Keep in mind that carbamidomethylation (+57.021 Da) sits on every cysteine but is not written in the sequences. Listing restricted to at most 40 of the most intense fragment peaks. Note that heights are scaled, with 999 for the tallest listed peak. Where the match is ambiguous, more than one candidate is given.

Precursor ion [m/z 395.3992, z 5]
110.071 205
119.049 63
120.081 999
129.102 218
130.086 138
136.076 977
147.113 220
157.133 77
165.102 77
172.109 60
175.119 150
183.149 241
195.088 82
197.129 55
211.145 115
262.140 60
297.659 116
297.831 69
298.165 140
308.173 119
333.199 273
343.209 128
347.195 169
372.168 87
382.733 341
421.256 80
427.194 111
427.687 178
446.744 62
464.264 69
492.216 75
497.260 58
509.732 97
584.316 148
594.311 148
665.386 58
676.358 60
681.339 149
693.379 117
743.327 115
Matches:
#1 KRGFGFVYFQSHDAADK: 90%
Formula: C91H129N25O25
Theoretical neutral mass: 1971.9591 Da
Precursor mass error: +0.2 ppm
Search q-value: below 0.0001
Organism: Mus musculus
Order taken from the database: K1-F6, V7-Y8, F9-Q10, S11-A15
Annotated peaks: y1 +K = 147.113, y2 +D = 262.140, y7 = 743.327, y7(2+) = 372.168, y9(2+) +FQ = 509.732, b6 = 693.379, b6(2+) = 347.195, y1-18 = 129.102, y1-17 = 130.086, y8-18(2+) = 427.194, y8-17(2+) = 427.687, b6-17 = 676.358, a6 = 665.386, immonium H = 110.071, immonium F = 120.081, immonium Y = 136.076

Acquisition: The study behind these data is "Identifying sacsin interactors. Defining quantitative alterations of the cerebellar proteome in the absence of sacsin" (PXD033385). Organisms in this study: Homo sapiens and Mus musculus. Recorded for this sample: strain: C57BL/6; material: cerebellum; genotype: wild type; extract: whole tissue lysate (8 M urea); method: Orbitrap Exploris 480. The protease used was trypsin. The experiment used HCD for fragmentation.